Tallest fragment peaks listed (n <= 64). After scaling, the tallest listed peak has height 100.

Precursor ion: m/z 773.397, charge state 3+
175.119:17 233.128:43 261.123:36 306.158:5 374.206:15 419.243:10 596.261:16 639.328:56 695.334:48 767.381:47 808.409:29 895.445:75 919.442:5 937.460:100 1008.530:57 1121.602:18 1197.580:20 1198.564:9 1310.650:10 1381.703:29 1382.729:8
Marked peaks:
175.119	y1
306.158	y2
419.243	y3
639.328	y5
767.381	y6
895.445	y7
1008.530	y8
1121.602	y9
1381.703	y11
596.261	b5
695.334	b6
808.409	b7
937.460	b8
1197.580	b10
1310.650	b11
919.442	b8-H2O
233.128	int PY-CO
261.123	int PY
374.206	int PYL
ID: HTIEDVLEPYLIQQGYIMR
How sure: 99%
Modified residues: none; Formula: C105H164N26O31S; Monoisotopic mass: 2317.1777 Da; Backbone bonds with an ion: 12 of 18; Protein match: Holliday junction branch migration complex subunit RuvB (ruvB, Q88NJ0); Position in protein: 295-313; Measured neutral mass: 2317.169 Da; Residues whose order the peaks leave open: H1-D5, P9-Y10, G15-Y16

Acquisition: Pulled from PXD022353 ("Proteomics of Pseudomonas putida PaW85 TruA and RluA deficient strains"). Sample species: Pseudomonas putida KT2440. The sample: strain: PaW85 (KT2440 isogenic); material: whole cells; genotype: rluA deletion; medium: M9 glucose + casamino acids; time: mid-log phase. Cleaved with trypsin. Acquired on LTQ Orbitrap XL.